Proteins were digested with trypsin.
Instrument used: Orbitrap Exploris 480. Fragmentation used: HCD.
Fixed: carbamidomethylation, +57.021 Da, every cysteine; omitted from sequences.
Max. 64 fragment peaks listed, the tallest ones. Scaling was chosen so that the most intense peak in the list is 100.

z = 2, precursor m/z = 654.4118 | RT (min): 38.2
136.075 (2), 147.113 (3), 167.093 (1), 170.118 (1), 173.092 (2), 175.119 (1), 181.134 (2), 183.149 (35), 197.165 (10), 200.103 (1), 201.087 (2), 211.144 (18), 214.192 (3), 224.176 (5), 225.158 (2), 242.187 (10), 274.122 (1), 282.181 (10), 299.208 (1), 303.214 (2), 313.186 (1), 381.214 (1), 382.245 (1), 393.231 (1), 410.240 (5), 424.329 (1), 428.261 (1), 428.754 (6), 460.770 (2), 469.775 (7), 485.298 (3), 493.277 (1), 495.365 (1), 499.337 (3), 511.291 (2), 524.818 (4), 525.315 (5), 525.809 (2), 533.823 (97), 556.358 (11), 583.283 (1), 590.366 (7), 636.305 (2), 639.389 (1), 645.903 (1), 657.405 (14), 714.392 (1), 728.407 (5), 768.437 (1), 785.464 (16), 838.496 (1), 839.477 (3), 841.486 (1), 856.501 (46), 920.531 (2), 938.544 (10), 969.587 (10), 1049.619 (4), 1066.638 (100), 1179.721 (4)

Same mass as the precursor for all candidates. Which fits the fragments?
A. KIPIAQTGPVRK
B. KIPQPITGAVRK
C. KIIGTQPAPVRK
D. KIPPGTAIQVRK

Option A: KIPIAQTGPVRK. b and y ion matches: 16 for A, 9 for B, 8 for C and 9 for D.

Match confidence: confident
Matched peaks:
- 147.113: y1
- 183.149: int IP-CO
- 200.103: int AQ
- 211.144: int IP
- 214.192: a2
- 224.176: b2-H2O
- 225.158: b2-NH3
- 242.187: b2
- 282.181: int PIA
- 303.214: y2
- 313.186: int IAQ
- 393.231: y7++
- 410.240: int PIAQ
- 428.754: y8++
- 485.298: y9++
- 499.337: y4
- 511.291: int PIAQT
- 524.818: y10-H2O++
- 525.315: y10-NH3++
- 533.823: y10++
- 556.358: y5
- 590.366: y11++
- 639.389: y6-H2O
- 645.903: p-NH3++
- 657.405: y6
- 768.437: y7-NH3
- 785.464: y7
- 838.496: y8-H2O
- 839.477: y8-NH3
- 856.501: y8
- 969.587: y9
- 1049.619: y10-NH3
- 1066.638: y10
- 1179.721: y11